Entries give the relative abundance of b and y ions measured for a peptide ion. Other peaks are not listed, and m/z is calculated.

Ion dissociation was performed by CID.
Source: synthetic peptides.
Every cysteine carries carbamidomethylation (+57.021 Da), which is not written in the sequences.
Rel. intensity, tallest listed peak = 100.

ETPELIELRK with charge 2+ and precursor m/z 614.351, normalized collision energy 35
1098.6517 Th / 13 y9
1081.5887 Th / 10 b9
997.6041 Th / 30 y8
925.4877 Th / 1 b8
900.5513 Th / 7 y7
812.4036 Th / 3 b7
771.5087 Th / 10 y6
683.3610 Th / 6 b6
658.4246 Th / 16 y5
570.2770 Th / 28 b5
549.8295 Th / 39 y9++
545.3406 Th / 16 y4
541.2980 Th / 46 b9++
499.3057 Th / 100 y8++
457.1929 Th / 3 b4
450.7793 Th / 9 y7++
416.2980 Th / 9 y3
386.2580 Th / 6 y6++
303.2139 Th / 10 y2
231.0975 Th / 3 b2

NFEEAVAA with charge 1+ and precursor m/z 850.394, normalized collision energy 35
761.3464 Th / 67 b7
690.3093 Th / 100 b6
591.2409 Th / 19 b5
589.2828 Th / 2 y6
520.2038 Th / 4 b4
460.2402 Th / 2 y5
391.1612 Th / 1 b3

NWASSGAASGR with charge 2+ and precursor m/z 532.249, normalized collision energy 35
889.3799 Th / 2 b10
832.3584 Th / 2 b9
763.3693 Th / 100 y9
745.3264 Th / 5 b8
692.3322 Th / 56 y8
674.2892 Th / 6 b7
605.3002 Th / 28 y7
546.2307 Th / 2 b5
518.2681 Th / 20 y6
475.2279 Th / 9 y10++
461.2467 Th / 4 y5
459.1987 Th / 12 b4
390.2096 Th / 9 y4
382.1883 Th / 1 y9++
372.1666 Th / 32 b3
319.1725 Th / 8 y3
301.1295 Th / 45 b2
232.1404 Th / 2 y2
175.1190 Th / 1 y1

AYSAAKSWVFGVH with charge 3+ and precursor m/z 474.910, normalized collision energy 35
865.4203 Th / 2 b8
676.3433 Th / 3 y12++
634.3271 Th / 1 b12++
594.8116 Th / 100 y11++
584.7929 Th / 1 b11++
558.3035 Th / 7 y5
556.2822 Th / 4 b10++
551.2957 Th / 11 y10++
515.7771 Th / 16 y9++
482.7480 Th / 2 b9++
480.2585 Th / 2 y8++
464.2140 Th / 2 b5
459.2350 Th / 28 y4
433.2138 Th / 4 b8++
416.2110 Th / 3 y7++
393.1768 Th / 1 b4
322.1397 Th / 13 b3
312.1666 Th / 6 y3
279.6554 Th / 4 y5++
235.1077 Th / 26 b2
230.1212 Th / 6 y4++
156.0768 Th / 3 y1

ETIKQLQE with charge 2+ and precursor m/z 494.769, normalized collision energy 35
841.4778 Th / 86 b7
758.4407 Th / 34 y6
713.4192 Th / 40 b6
645.3566 Th / 74 y5
600.3351 Th / 9 b5
517.2617 Th / 31 y4
472.2766 Th / 83 b4
430.2478 Th / 6 y7++
421.2425 Th / 49 b7++
389.2031 Th / 23 y3
379.7240 Th / 9 y6++
357.2133 Th / 26 b6++
344.1816 Th / 9 b3
276.1190 Th / 100 y2
231.0975 Th / 11 b2
148.0604 Th / 63 y1

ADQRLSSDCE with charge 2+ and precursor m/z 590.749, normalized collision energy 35
1033.4368 Th / 27 b9
994.4258 Th / 5 y8
873.4061 Th / 74 b8
866.3672 Th / 10 y7
758.3792 Th / 40 b7
710.2662 Th / 20 y6
671.3471 Th / 100 b6
597.1821 Th / 11 y5
584.3151 Th / 15 b5
555.2300 Th / 4 y9++
517.2220 Th / 69 b9++
510.1501 Th / 51 y4
497.7166 Th / 28 y8++
471.2310 Th / 38 b4
437.2067 Th / 11 b8++
423.1180 Th / 21 y3
315.1299 Th / 1 b3
308.0911 Th / 48 y2
187.0713 Th / 1 b2

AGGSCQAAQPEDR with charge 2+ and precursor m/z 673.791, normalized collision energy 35
1172.4636 Th / 2 b12
1074.4633 Th / 3 y9
1057.4368 Th / 3 b11
914.4326 Th / 7 y8
831.3414 Th / 48 b9
786.3741 Th / 15 y7
715.3369 Th / 22 y6
703.2828 Th / 11 b8
644.2998 Th / 23 y5
632.2457 Th / 7 b7
609.7620 Th / 2 y11++
561.2086 Th / 4 b6
537.7353 Th / 3 y9++
516.2413 Th / 100 y4
433.1500 Th / 1 b5
290.1459 Th / 6 y2